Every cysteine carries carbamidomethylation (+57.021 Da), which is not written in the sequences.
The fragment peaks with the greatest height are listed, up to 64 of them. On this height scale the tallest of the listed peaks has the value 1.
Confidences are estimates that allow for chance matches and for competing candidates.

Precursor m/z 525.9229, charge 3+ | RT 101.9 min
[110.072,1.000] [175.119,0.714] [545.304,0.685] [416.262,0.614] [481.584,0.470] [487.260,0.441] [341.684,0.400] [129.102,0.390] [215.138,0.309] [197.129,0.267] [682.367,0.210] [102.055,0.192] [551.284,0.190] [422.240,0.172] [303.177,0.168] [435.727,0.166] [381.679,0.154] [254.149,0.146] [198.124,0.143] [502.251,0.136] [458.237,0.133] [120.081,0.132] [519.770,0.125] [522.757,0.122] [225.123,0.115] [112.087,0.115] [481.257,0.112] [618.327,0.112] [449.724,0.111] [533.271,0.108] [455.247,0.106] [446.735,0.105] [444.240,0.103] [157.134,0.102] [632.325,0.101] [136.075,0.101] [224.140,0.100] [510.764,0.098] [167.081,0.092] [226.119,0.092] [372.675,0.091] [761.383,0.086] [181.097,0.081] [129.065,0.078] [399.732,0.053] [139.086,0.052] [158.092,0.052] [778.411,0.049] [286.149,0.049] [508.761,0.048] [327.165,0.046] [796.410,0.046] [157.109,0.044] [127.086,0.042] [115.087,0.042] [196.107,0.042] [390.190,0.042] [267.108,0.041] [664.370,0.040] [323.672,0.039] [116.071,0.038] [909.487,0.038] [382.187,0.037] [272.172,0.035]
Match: ELS(+79.97)KELNHEIQR (confident, 99%)
PTMs: phosphorylation on S3 | Calculated mass: 1574.7454 Da | Matched intensity: 53% | Backbone bonds with an ion: 8 of 11 | Taxon: Homo sapiens
Peak annotations: 175.119 is y1+ +R | 303.177 is y2+ +Q | 416.262 is y3+ +I | 545.304 is y4+ +E | 682.367 is y5+ +H | 341.684 is y5++ | 796.410 is y6+ +N | 909.487 is y7+ +L | 455.247 is y7++ | 519.770 is y8++ +E | 157.109 is y1-H2O+ | 158.092 is y1-NH3+ | 286.149 is y2-NH3+ | 390.190 is y6-NH3++ | 446.735 is y7-NH3++ | 510.764 is y8-H2O++ | 618.327 is y10-H3PO4++ | 225.123 is b2-H2O+ | 381.679 is b6-H2O++ | 102.055 is a1+ | 215.138 is a2+ | 267.108 is int(HE) | 110.072 is imm H | 112.087 is imm R-NH3

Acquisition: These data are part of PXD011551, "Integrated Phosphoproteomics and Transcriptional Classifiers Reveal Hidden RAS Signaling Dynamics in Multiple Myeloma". The sample is from Homo sapiens. Recorded for this sample: health: multiple myeloma; strain: AMO-1; extract: phosphopeptide enrichment (Fe3+-IMAC). enzyme=trypsin. Fragment spectra were generated by HCD and measured on Q Exactive Plus.